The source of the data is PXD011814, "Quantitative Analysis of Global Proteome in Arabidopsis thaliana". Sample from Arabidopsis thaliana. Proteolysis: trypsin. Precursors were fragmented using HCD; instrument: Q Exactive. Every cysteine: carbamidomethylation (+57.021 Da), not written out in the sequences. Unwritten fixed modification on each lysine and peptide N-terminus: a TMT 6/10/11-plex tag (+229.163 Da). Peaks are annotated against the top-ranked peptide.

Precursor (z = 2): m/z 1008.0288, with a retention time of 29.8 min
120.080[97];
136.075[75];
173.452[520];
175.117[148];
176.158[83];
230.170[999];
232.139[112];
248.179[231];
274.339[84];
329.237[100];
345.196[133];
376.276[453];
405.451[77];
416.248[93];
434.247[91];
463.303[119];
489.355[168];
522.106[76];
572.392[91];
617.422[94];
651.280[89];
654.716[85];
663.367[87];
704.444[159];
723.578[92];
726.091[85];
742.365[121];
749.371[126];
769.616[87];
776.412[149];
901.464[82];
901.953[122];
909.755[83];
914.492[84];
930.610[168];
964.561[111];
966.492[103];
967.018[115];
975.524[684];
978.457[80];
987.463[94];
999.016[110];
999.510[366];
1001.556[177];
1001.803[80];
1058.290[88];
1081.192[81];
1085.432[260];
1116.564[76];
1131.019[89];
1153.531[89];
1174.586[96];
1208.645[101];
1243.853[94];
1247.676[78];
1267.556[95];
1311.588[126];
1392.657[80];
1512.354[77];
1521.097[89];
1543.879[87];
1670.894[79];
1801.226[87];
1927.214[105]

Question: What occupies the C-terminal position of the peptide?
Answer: Lysine, symbol K.

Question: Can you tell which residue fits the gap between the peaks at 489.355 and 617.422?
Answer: Gap of 128.067 observed, consistent with residue mass 128.059 for glutamine (Q).

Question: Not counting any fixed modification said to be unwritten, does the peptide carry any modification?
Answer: No, there is none to report.

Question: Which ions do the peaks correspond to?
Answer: 376.276 y1 +K | 489.355 y2 +L | 617.422 y3 +Q | 704.444 y4 +S | 930.610 y6 +LL | 1670.894 y12 | 345.196 b1 +D | 1085.432 b7 | 1311.588 b9 +LL | 999.016 precursor-H2O^2+ | 999.510 precursor-NH3^2+ | 136.075 imm. Y | 230.170 intact tag

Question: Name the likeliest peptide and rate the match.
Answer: DYNTCSDLLSQLK
Probability: 0.99

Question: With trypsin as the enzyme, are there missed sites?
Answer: No.

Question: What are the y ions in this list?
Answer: y1, y2, y3, y4, y6 and y12.